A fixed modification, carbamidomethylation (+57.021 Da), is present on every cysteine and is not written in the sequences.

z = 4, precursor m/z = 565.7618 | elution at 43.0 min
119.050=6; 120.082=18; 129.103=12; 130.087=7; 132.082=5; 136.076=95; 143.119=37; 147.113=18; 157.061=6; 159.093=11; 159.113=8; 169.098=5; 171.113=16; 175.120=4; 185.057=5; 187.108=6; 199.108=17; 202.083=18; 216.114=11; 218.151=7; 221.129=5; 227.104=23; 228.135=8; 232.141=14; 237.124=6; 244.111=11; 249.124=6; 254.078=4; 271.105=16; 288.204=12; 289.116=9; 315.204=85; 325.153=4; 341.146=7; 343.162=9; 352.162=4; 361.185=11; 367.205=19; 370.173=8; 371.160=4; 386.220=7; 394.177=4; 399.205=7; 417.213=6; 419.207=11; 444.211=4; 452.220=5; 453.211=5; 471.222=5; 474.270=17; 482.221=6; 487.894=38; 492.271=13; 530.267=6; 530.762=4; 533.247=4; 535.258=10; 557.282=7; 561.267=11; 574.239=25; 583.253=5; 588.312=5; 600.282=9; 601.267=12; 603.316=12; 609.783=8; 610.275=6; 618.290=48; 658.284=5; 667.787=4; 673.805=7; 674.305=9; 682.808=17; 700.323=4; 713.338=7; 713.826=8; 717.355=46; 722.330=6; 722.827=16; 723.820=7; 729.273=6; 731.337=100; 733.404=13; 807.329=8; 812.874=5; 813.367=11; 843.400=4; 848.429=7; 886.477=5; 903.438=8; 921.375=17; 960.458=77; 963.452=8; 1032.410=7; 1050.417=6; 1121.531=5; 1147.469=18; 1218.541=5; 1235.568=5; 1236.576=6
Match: SNSVFTYPENGTDDFRDPAK - near certain
Elemental formula: C98H142N26O36 | Theoretical neutral mass: 2259.0080 Da | Cleavages seen: 14 of 19 | Protein's organism: Homo sapiens | Stretches of unproven order: S1-N2, V4-F5, G11-T12, F15-D17
Annotated peaks:
ion	m/z
y1	147.113
y2	218.151
y3	315.204
y6	733.404
y6++	367.205
y7	848.429
y8	963.452
y10	1121.531
y10++	561.267
y11	1235.568
y11++	618.290
y12++	682.808
y13++	731.337
y13+++	487.894
y14++	812.874
b2	202.083
b3	289.116
b5	535.258
y1-H2O	129.103
y1-NH3	130.087
y11-NH3	1218.541
y12-H2O++	673.805
y13-H2O++	722.330
y13-NH3++	722.827
b2-NH3	185.057
b3-H2O	271.105
b4-H2O	370.173
b4-NH3	371.160
SV-CO internal	159.113
PA internal	169.098
SV internal	187.108
PE-CO internal	199.108
FT-CO internal	221.129
PE internal	227.104
FT internal	249.124
PEN internal	341.146
DFR internal	419.207
F immonium	120.082
Y immonium	136.076
y12-H2O++ iso1	674.305
y11 iso1	1236.576

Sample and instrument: The sample analysed here came from Homo sapiens. Digestion enzyme: trypsin. Fragmentation was done with HCD.